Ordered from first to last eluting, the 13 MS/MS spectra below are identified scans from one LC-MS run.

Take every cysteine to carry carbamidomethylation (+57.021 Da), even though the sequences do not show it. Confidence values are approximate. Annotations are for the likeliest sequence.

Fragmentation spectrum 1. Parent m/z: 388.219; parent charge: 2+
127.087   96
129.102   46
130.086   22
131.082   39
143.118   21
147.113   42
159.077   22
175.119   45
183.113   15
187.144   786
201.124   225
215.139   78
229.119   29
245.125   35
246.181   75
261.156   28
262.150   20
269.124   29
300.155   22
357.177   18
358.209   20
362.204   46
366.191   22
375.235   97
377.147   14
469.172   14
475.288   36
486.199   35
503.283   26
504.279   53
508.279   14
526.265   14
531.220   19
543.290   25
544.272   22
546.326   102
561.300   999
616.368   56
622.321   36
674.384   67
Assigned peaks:
175.119	y1
262.150	y2
375.235	y3
504.279	y4
561.300	y5
674.384	y6
215.139	b2
245.125	y2-NH3
358.209	y3-NH3
543.290	y5-H2O
544.272	y5-NH3
187.144	a2
183.113	int. LS-H2O
201.124	int. LS
300.155	int. LGE
Sequence: TLGELSR [confident]
Monoisotopic mass: 774.4236 Da
Backbone bonds with an ion: 6 of 6
Taxon: Dehalococcoides mccartyi

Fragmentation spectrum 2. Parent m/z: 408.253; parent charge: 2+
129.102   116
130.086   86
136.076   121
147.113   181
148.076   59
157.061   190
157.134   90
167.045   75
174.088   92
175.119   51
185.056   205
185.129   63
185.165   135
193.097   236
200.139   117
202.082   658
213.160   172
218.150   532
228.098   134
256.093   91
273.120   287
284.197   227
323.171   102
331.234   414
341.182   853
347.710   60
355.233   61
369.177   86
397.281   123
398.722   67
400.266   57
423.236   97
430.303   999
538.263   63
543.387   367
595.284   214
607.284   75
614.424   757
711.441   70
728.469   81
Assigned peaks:
147.113	y1
218.150	y2
331.234	y3
430.303	y4
543.387	y5
614.424	y6
728.469	y7
202.082	b2
273.120	b3
129.102	y1-H2O
130.086	y1-NH3
200.139	y2-H2O
711.441	y7-NH3
185.056	b2-NH3
256.093	b3-NH3
369.177	b4-NH3
174.088	a2
157.134	int. AI-CO
185.129	int. AI
185.165	int. IV-CO
213.160	int. IV
284.197	int. AIV
397.281	int. AIVL
Sequence: SNAIVLAK [confident]
Monoisotopic mass: 814.4913 Da
Backbone bonds with an ion: 7 of 7
Taxon: Dehalococcoides mccartyi

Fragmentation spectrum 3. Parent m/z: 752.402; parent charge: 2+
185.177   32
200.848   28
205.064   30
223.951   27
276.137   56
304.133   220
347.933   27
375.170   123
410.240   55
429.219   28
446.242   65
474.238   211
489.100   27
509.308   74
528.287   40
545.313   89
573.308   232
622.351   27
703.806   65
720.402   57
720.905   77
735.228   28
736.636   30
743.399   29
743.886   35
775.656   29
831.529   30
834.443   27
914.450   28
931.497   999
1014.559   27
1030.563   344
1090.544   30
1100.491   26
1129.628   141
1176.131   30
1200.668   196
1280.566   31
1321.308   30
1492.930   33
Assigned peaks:
834.443	y8
931.497	y9
1030.563	y10
1129.628	y11
1200.668	y12
205.064	b2
304.133	b3
375.170	b4
474.238	b5
573.308	b6
410.240	b5-CH4SO
509.308	b6-CH4SO
276.137	a3
446.242	a5
545.313	a6
720.402	p-CH4SO^2
743.399	p-H2O^2
743.886	p-NH3^2
720.905	p-CH4SO^2 M+1
Sequence: M(+15.99)GVAVVPASTGNTKR [fairly confident]
Monoisotopic mass: 1502.7875 Da
Backbone bonds with an ion: 6 of 14
Taxon: Dehalococcoides mccartyi

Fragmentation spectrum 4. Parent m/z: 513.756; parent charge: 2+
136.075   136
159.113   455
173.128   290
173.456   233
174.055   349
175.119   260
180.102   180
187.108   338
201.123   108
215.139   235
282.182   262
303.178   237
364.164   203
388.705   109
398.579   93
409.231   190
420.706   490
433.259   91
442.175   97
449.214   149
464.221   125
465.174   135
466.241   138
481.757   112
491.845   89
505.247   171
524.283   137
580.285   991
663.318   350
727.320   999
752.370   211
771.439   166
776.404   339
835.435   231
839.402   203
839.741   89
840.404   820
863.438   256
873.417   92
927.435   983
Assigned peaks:
175.119	y1
303.178	y2
466.241	y3
580.285	y4
727.320	y5
364.164	y5^2
840.404	y6
420.706	y6^2
927.435	y7
464.221	y7^2
187.108	b2
449.214	y3-NH3
663.318	y5-CH4SO
776.404	y6-CH4SO
388.705	y6-CH4SO^2
863.438	y7-CH4SO
282.182	b3-H2O
159.113	a2
481.757	p-CH4SO^2
505.247	p-NH3^2
173.128	int. SL-CO
201.123	int. SL
136.075	imm Y
Sequence: VSLM(+15.99)NYQR [confident]
Monoisotopic mass: 1025.4964 Da
Backbone bonds with an ion: 7 of 7
Taxon: Dehalococcoides mccartyi

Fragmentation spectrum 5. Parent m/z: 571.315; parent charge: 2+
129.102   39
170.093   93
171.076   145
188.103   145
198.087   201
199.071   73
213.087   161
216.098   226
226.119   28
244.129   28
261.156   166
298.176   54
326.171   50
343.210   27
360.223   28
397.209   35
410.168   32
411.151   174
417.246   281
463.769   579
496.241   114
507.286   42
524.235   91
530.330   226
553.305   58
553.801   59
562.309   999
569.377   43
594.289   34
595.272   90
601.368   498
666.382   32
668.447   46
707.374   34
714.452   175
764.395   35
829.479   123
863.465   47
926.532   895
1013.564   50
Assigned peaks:
261.156	y2
360.223	y3
417.246	y4
530.330	y5
601.368	y6
714.452	y7
829.479	y8
926.532	y9
463.769	y9^2
1013.564	y10
507.286	y10^2
216.098	b2
129.102	y1-H2O
244.129	y2-NH3
198.087	b2-H2O
199.071	b2-NH3
410.168	b4-H2O
411.151	b4-NH3
524.235	b5-NH3
594.289	b6-H2O
595.272	b6-NH3
707.374	b7-H2O
764.395	b8-H2O
863.465	b9-H2O
188.103	a2
562.309	p-H2O^2
213.087	int. PD
326.171	int. PDI
397.209	int. PDIA
Sequence: QSPDIALGVNK [confident]
Monoisotopic mass: 1140.6139 Da
Backbone bonds with an ion: 9 of 10
Taxon: Dehalococcoides mccartyi

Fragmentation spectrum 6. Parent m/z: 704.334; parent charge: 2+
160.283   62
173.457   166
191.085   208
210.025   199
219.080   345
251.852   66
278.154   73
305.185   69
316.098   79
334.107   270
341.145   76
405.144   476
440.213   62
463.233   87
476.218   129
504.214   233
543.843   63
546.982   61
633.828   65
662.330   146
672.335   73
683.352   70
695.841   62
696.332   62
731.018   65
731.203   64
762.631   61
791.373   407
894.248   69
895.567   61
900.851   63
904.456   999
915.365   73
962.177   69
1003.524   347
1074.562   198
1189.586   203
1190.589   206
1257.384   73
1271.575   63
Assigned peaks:
278.154	y2
463.233	y4
662.330	y6
791.373	y7
904.456	y8
1003.524	y9
1074.562	y10
1189.586	y11
219.080	b2
334.107	b3
405.144	b4
504.214	b5
316.098	b3-H2O
341.145	b4-CH4SO
440.213	b5-CH4SO
191.085	a2
476.218	a5
672.335	p-CH4SO^2
1190.589	y11 M+1
Sequence: M(+15.99)ADAVIEAQNAMK [confident]
Monoisotopic mass: 1406.6534 Da
Backbone bonds with an ion: 8 of 12
Taxon: Dehalococcoides mccartyi

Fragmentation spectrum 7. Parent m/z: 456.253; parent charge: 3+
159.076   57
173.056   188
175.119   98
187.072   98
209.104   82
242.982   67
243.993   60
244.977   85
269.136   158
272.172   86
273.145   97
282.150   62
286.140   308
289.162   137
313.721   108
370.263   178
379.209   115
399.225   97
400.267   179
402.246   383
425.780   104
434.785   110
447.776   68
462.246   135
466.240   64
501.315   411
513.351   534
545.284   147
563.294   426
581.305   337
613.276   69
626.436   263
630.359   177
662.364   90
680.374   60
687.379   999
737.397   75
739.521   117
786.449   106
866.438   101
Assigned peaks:
175.119	y1
289.162	y2
402.246	y3
501.315	y4
630.359	y5
687.379	y6
786.449	y7
209.104	b2
379.209	b4
581.305	b6
680.374	b7
737.397	b8
866.438	b9
462.246	b5-H2O
563.294	b6-H2O
282.150	b6-H2O^2
662.364	b7-H2O
159.076	int. GE-CO
187.072	int. GE
286.140	int. VGE
399.225	int. GEVI
Sequence: HAGITTVGEVINR [confident]
Monoisotopic mass: 1365.7365 Da
Backbone bonds with an ion: 9 of 12
Taxon: Dehalococcoides mccartyi

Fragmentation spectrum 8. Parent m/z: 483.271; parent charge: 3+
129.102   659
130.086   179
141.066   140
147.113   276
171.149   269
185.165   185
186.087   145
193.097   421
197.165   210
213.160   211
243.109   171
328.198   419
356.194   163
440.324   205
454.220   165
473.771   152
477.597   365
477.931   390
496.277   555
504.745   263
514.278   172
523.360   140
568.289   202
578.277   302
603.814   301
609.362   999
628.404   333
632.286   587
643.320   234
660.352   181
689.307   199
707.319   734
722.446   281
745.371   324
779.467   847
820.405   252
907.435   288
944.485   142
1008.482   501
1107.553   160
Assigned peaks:
147.113	y1
578.277	y4
707.319	y5
820.405	y6
907.435	y7
454.220	y7^2
1008.482	y8
504.745	y8^2
1107.553	y9
603.814	y10^2
660.352	y11^2
440.324	b4
628.404	b6
129.102	y1-H2O
130.086	y1-NH3
514.278	y4-CH4SO
643.320	y5-CH4SO
689.307	y5-H2O
944.485	y8-CH4SO
523.360	b5-H2O
477.597	p-NH3^3
477.931	p-NH3^3 M+1
Sequence: KIVVTSLEM(+15.99)FHK [confident]
Monoisotopic mass: 1446.7905 Da
Backbone bonds with an ion: 9 of 11
Taxon: Dehalococcoides mccartyi

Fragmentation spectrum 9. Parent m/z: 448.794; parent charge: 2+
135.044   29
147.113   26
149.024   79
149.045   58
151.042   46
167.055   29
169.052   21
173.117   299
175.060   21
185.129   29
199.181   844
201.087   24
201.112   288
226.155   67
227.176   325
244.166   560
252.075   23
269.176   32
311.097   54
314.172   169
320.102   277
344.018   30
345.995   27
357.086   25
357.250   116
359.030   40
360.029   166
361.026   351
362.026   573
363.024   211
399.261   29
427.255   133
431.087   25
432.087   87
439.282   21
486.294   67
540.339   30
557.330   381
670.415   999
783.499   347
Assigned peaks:
147.113	y1
244.166	y2
357.250	y3
486.294	y4
557.330	y5
670.415	y6
783.499	y7
227.176	b2
540.339	b5
226.155	y2-H2O
199.181	a2
185.129	int. IA
201.087	int. AE
314.172	int. IAE
427.255	int. LIAE
Sequence: ILIAELPK [confident]
Monoisotopic mass: 895.5743 Da
Backbone bonds with an ion: 7 of 7
Taxon: Dehalococcoides mccartyi

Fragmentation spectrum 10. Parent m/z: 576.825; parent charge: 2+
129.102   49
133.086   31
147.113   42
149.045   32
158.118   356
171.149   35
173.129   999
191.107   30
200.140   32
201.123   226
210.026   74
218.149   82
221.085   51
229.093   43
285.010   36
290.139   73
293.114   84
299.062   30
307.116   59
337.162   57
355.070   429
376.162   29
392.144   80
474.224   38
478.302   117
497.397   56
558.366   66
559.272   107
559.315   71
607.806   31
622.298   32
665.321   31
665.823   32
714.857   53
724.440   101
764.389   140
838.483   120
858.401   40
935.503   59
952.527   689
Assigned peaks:
147.113	y1
218.149	y2
478.302	y4
724.440	y6
838.483	y7
952.527	y8
201.123	b2
935.503	b8
129.102	y1-H2O
200.140	y2-H2O
173.129	a2
229.093	int. NN
376.162	int. NNF
Sequence: TVNNFVFLAK [confident]
Monoisotopic mass: 1151.6339 Da
Backbone bonds with an ion: 6 of 9
Taxon: Dehalococcoides mccartyi

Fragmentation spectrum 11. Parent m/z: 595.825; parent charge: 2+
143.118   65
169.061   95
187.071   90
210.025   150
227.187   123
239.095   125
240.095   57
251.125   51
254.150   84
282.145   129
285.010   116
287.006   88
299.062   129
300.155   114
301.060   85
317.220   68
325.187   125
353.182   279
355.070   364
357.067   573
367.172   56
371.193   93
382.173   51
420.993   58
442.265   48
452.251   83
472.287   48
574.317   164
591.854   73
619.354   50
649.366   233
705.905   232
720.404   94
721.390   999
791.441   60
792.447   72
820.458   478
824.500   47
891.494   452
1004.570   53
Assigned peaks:
317.220	y3
574.317	y5
721.390	y6
820.458	y7
891.494	y8
1004.570	y9
187.071	b2
300.155	b3
371.193	b4
169.061	b2-H2O
282.145	b3-H2O
353.182	b4-H2O
452.251	b5-H2O
Sequence: EGLAVFEQGLK [confident]
Monoisotopic mass: 1189.6343 Da
Backbone bonds with an ion: 6 of 10
Taxon: Dehalococcoides mccartyi

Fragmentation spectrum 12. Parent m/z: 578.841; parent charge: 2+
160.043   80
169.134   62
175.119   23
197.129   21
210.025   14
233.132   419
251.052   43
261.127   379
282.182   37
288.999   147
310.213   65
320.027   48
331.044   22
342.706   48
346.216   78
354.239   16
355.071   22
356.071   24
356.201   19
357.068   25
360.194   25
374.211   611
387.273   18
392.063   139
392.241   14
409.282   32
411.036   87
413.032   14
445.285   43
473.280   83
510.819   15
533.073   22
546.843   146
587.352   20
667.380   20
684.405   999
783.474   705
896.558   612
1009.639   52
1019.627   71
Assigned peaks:
175.119	y1
387.273	y3
587.352	y5
684.405	y6
342.706	y6^2
783.474	y7
392.241	y7^2
896.558	y8
1009.639	y9
261.127	b2
374.211	b3
473.280	b4
667.380	y6-NH3
197.129	b2-CH4SO
310.213	b3-CH4SO
356.201	b3-H2O
409.282	b4-CH4SO
233.132	a2
346.216	a3
445.285	a4
546.843	p-CH4SO^2
Sequence: M(+15.99)LIVPAELVR [confident]
Monoisotopic mass: 1155.6686 Da
Backbone bonds with an ion: 7 of 9
Taxon: Dehalococcoides mccartyi

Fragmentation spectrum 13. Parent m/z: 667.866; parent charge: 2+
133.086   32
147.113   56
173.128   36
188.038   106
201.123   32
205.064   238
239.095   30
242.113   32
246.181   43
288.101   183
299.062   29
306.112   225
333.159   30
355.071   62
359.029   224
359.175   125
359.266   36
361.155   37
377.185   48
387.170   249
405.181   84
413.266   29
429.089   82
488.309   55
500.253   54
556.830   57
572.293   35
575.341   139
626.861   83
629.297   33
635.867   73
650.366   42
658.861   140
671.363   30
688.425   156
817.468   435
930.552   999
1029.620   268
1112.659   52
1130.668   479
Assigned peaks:
147.113	y1
246.181	y2
359.266	y3
488.309	y4
575.341	y5
688.425	y6
817.468	y7
930.552	y8
1029.620	y9
1130.668	y10
205.064	b2
306.112	b3
405.181	b4
1112.659	y10-H2O
556.830	y10-H2O^2
242.113	b3-CH4SO
288.101	b3-H2O
387.170	b4-H2O
500.253	b5-H2O
629.297	b6-H2O
377.185	a4
635.867	p-CH4SO^2
658.861	p-H2O^2
173.128	int. TV-CO
201.123	int. TV
Sequence: GM(+15.99)TVIELSELVK [confident]
Monoisotopic mass: 1333.7163 Da
Backbone bonds with an ion: 10 of 11
Taxon: Dehalococcoides mccartyi

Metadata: organism=Dehalococcoides mccartyi CBDB1. The sample: strain: CBDB1; material: cells; medium: carbonate-buffered synthetic medium with acetate, hydrogen and 1,2,3-trichlorobenzene. Digestion: trypsin.